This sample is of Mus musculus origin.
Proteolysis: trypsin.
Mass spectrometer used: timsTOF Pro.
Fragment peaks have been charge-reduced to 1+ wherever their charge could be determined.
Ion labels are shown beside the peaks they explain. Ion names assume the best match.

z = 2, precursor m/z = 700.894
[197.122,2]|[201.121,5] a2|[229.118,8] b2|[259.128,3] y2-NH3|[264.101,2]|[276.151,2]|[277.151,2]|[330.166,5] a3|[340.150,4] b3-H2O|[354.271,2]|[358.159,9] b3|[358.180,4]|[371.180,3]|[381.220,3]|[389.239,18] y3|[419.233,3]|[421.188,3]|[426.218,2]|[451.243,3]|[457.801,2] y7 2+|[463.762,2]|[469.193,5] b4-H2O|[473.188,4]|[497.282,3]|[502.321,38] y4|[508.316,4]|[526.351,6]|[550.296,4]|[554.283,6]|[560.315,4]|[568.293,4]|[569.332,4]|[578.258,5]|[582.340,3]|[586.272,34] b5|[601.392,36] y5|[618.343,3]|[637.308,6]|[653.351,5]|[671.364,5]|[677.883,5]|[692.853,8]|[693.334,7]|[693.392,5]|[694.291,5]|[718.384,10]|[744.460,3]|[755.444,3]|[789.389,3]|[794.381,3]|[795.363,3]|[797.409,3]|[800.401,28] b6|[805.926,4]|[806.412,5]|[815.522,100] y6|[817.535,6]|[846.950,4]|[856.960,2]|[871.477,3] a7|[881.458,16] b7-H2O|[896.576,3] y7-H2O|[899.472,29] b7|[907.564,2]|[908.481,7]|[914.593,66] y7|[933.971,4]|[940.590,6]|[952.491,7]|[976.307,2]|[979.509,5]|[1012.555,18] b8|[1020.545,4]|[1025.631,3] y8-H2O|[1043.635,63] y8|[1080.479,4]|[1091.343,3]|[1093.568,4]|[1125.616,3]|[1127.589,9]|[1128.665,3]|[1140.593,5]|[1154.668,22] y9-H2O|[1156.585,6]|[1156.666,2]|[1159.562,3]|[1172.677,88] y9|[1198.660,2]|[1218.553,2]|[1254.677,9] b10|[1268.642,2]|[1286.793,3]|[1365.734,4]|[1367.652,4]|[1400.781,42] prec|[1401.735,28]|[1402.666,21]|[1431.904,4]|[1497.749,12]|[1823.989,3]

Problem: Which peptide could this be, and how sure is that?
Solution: DLEEVK(hib)VLLEK, probability 0.90

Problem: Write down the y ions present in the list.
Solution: y3, y4, y5, y6, y7, y8 and y9.